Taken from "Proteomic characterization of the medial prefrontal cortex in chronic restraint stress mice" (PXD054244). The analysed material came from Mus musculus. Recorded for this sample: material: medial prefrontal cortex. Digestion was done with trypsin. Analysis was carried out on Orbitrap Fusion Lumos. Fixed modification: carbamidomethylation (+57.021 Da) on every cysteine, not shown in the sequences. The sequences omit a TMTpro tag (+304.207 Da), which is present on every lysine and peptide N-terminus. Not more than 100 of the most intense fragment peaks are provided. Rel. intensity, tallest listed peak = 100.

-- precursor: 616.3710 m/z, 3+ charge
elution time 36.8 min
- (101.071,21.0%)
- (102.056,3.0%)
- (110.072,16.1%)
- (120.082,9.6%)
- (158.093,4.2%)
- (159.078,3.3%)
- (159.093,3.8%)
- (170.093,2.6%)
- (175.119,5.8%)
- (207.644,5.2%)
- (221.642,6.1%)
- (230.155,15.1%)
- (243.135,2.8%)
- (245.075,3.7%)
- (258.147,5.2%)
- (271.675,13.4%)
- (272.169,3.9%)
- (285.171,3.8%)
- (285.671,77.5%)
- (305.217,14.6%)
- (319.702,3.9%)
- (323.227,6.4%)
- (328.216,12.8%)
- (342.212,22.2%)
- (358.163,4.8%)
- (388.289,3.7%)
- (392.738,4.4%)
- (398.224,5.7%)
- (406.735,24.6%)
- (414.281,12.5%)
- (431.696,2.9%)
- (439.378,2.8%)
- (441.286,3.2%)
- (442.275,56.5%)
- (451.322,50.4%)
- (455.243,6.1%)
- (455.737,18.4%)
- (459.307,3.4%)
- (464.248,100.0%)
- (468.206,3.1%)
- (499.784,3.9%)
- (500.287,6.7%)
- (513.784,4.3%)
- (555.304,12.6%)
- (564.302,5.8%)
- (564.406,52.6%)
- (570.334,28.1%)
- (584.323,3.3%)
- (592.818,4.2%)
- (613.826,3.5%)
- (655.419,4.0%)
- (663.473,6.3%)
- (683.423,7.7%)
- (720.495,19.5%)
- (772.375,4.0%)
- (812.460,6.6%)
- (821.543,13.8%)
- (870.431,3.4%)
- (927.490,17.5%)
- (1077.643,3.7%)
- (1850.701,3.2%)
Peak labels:
y1	451.322
y2	564.406
y3	663.473
y4	720.495
y5	821.543
b1	442.275
b1++	221.642
b2	570.334
b2++	285.671
b3	683.423
b3++	342.212
b4	812.460
b4++	406.735
b5	927.490
b5++	464.248
b6++	513.784
b7++	564.302
b8++	592.818
b4-NH3++	398.224
b5-H2O++	455.243
b5-NH3++	455.737
b7-H2O++	555.304
a1	414.281
a3	655.419
int(TG)	159.078
int(LE)	243.135
int(ED)	245.075
int(VTG)	258.147
int(LED)	358.163
immonium Q	101.071
immonium E	102.056
immonium H	110.072
whole tag	305.217
Peptide: HQLEDVTGVLK [near certain, 99%]
Modified residues: only the fixed ones
Molecular formula: C70[13C]14H141N17[15N]4O24
Precursor mass error: +5.5 ppm
Neutral mass: 1846.091 Da